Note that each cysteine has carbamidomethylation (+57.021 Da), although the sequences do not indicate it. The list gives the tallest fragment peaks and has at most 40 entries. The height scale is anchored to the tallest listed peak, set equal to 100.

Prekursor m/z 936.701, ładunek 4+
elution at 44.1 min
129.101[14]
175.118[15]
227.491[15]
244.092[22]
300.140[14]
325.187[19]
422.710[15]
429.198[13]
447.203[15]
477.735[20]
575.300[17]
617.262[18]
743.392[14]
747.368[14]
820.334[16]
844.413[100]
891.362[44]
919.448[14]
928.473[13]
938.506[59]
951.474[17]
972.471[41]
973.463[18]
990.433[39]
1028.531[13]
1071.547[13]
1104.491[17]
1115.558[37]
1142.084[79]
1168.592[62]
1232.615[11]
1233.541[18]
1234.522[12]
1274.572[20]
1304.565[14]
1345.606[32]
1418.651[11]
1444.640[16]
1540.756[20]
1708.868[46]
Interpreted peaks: 844.41 y7 | 1142.08 y20²⁺ | 1168.59 y10 | 1708.87 y15 | 891.36 b8 | 972.47 y8 | 990.43 b9 | 244.09 NE internal | 1540.76 y13 | 477.74 y8-H2O²⁺ | 325.19 QPV internal | 617.26 b11²⁺ | 1233.54 b11 | 575.30 PMAFK internal | 1104.49 b10 | 820.33 b7 | 1444.64 b13-NH3 | 447.20 PMAF internal | 422.71 y7²⁺ | 175.12 y1 | 747.37 y6 | 300.14 PMA internal | 1304.57 b12 | 1071.55 y9
Candidate sequences:
1) YSHTMAEAVNEAR(+0.98)PMAFKPAPFQPVQPEESQVR 90%
Modified residues: citrullination on R13 | Elemental formula: C165H251N45O51S2 | Theoretical neutral mass: 3742.7872 Da | Matched intensity: 69% | Taxon: Bos taurus

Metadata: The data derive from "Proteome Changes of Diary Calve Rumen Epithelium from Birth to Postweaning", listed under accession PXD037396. Origin (species): Bos taurus. Recorded for this sample: strain: Holstein; material: rumen epithelium. Enzyme used for proteolysis: trypsin. The measurements used Q Exactive HF as the mass spectrometer and HCD for fragmentation.